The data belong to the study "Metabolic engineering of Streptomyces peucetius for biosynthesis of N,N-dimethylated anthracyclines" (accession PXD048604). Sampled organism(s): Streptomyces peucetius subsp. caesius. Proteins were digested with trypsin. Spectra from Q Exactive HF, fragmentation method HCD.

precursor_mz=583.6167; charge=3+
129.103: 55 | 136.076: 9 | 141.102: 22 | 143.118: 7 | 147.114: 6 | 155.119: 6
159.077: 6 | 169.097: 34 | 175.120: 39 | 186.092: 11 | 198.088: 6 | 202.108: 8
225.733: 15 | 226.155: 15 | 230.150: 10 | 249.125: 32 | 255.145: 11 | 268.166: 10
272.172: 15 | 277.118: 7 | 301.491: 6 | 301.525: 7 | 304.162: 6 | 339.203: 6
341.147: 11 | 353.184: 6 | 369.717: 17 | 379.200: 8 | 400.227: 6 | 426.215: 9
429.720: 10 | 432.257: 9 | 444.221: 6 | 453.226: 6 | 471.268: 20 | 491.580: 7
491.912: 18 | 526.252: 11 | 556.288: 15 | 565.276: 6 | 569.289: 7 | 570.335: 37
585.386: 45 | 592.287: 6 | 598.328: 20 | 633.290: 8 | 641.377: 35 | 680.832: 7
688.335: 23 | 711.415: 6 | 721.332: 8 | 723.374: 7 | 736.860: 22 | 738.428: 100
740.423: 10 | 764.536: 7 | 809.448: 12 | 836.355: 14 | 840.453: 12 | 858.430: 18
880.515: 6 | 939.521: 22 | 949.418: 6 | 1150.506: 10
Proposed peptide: FEPPKNSIDEC[Carbamidomethyl]KER
Confidence: 0.99
Other candidates: n/a
Modified residues: carbamidomethylation on C11
Chemical formula: C74H117N21O26S
Precursor mass error: +4.8 ppm
Explained intensity: 19%
Cleavages seen: 9 of 13
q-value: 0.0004
Protein's organism: Streptomyces peucetius
Neutral mass: 1747.828 Da
Assigned peaks:
129.103: 55 (?) | 136.076: 9 (?) | 141.102: 22 (?) | 143.118: 7 (?) | 147.114: 6 (?) | 155.119: 6 (?)
159.077: 6 (?) | 169.097: 34 (?) | 175.120: 39 (y1) | 186.092: 11 (?) | 198.088: 6 (?) | 202.108: 8 (?)
225.733: 15 (?) | 226.155: 15 (?) | 230.150: 10 (?) | 249.125: 32 (a2) | 255.145: 11 (?) | 268.166: 10 (?)
272.172: 15 (?) | 277.118: 7 (b2) | 301.491: 6 (?) | 301.525: 7 (?) | 304.162: 6 (y2) | 339.203: 6 (?)
341.147: 11 (?) | 353.184: 6 (?) | 369.717: 17 (?) | 379.200: 8 (?) | 400.227: 6 (?) | 426.215: 9 (?)
429.720: 10 (?) | 432.257: 9 (y3) | 444.221: 6 (?) | 453.226: 6 (?) | 471.268: 20 (?) | 491.580: 7 (y12³⁺)
491.912: 18 (?) | 526.252: 11 (?) | 556.288: 15 (?) | 565.276: 6 (?) | 569.289: 7 (?) | 570.335: 37 (?)
585.386: 45 (?) | 592.287: 6 (y4) | 598.328: 20 (?) | 633.290: 8 (?) | 641.377: 35 (?) | 680.832: 7 (?)
688.335: 23 (y11²⁺) | 711.415: 6 (?) | 721.332: 8 (y5) | 723.374: 7 (?) | 736.860: 22 (y12²⁺) | 738.428: 100 (?)
740.423: 10 (?) | 764.536: 7 (?) | 809.448: 12 (?) | 836.355: 14 (y6) | 840.453: 12 (?) | 858.430: 18 (?)
880.515: 6 (?) | 939.521: 22 (?) | 949.418: 6 (?) | 1150.506: 10 (y9)